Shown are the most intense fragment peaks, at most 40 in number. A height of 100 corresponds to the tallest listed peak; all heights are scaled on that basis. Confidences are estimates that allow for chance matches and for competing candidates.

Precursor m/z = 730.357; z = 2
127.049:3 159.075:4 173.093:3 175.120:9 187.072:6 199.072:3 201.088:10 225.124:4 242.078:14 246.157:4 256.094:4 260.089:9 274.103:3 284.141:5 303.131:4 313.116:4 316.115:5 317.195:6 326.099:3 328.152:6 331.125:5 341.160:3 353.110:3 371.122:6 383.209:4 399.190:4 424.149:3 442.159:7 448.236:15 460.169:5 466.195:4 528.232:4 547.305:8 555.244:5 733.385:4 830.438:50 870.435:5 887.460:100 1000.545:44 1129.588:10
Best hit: GSDAELGPWVMAAR
Chance of being right: 0.99
Modifications: none
Theoretical neutral mass: 1458.6925 Da
Share of listed intensity explained: 90%
Taxon: Homo sapiens
Observed mass: 1458.699 Da
Order taken from the database: G1-D3
Assignments: {"y1": 175.12, "y2": 246.16, "y3": 317.20, "y4": 448.24, "y5": 547.31, "y6": 733.39, "y7": 830.44, "y8": 887.46, "y9": 1000.55, "y10": 1129.59, "b3": 260.09, "b4": 331.13, "b5": 460.17, "y8-NH3": 870.44, "b2-H2O": 127.05, "b3-H2O": 242.08, "b4-H2O": 313.12, "b5-H2O": 442.16, "b6-H2O": 555.24, "a4": 303.13, "internal-DA-CO": 159.08, "internal-AE-CO": 173.09, "internal-DA": 187.07, "internal-AE": 201.09, "internal-SDA-H2O": 256.09, "internal-SDA": 274.10, "internal-PW": 284.14, "internal-DAE": 316.12, "internal-GPW": 341.16, "internal-PWV": 383.21}

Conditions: Taxonomy: Homo sapiens. Digestion of the proteins employed trypsin. For these spectra the fragmentation method was HCD.